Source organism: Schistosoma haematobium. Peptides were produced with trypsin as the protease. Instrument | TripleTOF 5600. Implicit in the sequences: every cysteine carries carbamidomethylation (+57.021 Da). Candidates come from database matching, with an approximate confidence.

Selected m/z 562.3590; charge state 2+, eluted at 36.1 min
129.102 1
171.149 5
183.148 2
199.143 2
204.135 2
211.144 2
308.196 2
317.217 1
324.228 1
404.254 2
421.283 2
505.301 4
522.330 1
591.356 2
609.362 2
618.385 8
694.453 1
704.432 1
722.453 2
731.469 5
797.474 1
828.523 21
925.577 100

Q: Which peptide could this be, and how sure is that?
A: VVPPILTSLGK (confidence 0.99)

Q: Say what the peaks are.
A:
204.135 y2
317.217 y3
404.254 y4
505.301 y5
618.385 y6
731.469 y7
828.523 y8
925.577 y9
199.143 b2
129.102 y1-H2O
171.149 a2
183.148 PI-CO internal
211.144 PI internal
308.196 PPI internal
324.228 PIL internal
421.283 PPIL internal
522.330 PPILT internal
609.362 PPILTS internal

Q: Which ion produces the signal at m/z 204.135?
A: Peak at m/z 204.135, assigned y2: the last 2 residues (GK), charge 1+.

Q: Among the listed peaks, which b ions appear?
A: b2.